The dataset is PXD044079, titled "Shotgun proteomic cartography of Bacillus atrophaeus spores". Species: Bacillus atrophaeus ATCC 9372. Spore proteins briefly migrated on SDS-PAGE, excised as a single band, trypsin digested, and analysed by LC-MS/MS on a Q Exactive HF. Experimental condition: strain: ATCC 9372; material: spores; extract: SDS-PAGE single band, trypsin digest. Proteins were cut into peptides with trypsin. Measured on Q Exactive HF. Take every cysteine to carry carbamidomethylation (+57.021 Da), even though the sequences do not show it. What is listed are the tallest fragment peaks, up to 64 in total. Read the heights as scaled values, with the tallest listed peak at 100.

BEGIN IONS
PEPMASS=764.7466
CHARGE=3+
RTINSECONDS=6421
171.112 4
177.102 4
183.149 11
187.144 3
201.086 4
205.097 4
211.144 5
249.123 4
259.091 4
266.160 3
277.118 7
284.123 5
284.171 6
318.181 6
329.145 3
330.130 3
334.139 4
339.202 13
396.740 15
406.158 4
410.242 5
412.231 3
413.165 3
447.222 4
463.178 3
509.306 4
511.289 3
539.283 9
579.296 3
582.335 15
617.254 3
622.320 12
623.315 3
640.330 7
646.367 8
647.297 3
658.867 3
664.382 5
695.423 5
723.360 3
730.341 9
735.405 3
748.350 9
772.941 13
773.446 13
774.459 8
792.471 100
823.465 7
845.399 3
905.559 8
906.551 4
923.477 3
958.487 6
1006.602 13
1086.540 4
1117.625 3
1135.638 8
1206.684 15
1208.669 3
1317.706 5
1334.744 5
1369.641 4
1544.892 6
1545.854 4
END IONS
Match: LGFEEATPIQAETIPLGLQHK (prob. 0.99)
PTMs: none
Molecular formula: C104H166N26O32
Theoretical neutral mass: 2291.2161 Da
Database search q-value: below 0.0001
Organism: Bacillus atrophaeus
Peak annotations:
y(7)+: 792.471
y(11)+: 1206.684
y(7)++: 396.740
y(5)+: 582.335
y(9)+: 1006.602
internal PIQ: 339.202
y(14)++ iso1: 773.446
y(14)++: 772.941
internal PI-CO: 183.149
b(7)-H2O+: 730.341
b(7)+: 748.350
internal PIQAE: 539.283
y(8)+: 905.559
y(10)+: 1135.638
internal PLGLQH: 646.367
internal PIQAET: 640.330
y(15)++: 823.465
internal FE: 277.118
y(2)+: 284.171
y(14)+: 1544.892
b(9)+: 958.487
b(3)+: 318.181
internal PI: 211.144
y(6)+: 695.423
internal PIQA: 410.242
y(12)+: 1334.744
y(12)-NH3+: 1317.706
internal PLGLQ: 509.306
internal FEE: 406.158
b(10)+: 1086.540
b(4)+: 447.222
internal FE-CO: 249.123
internal EA: 201.086
internal GFE: 334.139
internal GF: 205.097
b(2)+: 171.112
internal GF-CO: 177.102
internal EE: 259.091
internal GFEE: 463.178
b(6)+: 647.297
internal QAE: 329.145
y(2)-H2O+: 266.160
y(10)-H2O+: 1117.625
internal EEA: 330.130
y(3)+: 412.231
y(12)-H2O++: 658.867
b(8)+: 845.399